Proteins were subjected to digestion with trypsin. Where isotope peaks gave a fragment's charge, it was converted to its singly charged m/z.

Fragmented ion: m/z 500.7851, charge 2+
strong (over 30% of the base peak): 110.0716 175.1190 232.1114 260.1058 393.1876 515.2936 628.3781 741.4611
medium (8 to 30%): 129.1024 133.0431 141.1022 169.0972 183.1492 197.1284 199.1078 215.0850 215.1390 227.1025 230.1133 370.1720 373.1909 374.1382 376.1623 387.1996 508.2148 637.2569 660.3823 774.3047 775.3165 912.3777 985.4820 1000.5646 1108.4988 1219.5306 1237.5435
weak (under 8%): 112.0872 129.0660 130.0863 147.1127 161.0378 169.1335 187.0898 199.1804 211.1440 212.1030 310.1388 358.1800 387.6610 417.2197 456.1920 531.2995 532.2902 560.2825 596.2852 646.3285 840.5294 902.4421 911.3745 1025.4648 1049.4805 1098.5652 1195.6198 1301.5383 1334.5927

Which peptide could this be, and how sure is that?
C(cam)VLIKPDR
Chance of being right: 0.99

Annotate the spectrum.
112.0872 immonium R-NH3, 133.0431 a_1, 175.1190 y_1, 232.1114 a_2, 260.1058 b_2, 370.1720 y_3-NH3, 373.1909 b_3, 387.1996 y_3, 515.2936 y_4, 628.3781 y_5, 741.4611 y_6, 840.5294 y_7, 1000.5646 parent

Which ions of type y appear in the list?
y1, y3, y4, y5, y6 and y7.

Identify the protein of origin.
Palmitoyltransferase (SFRICE_003200, A0A2H1VJ06, Spodoptera frugiperda), residues 144 to 151; number of other genes with the same peptide: 1.

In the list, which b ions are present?
b2 and b3.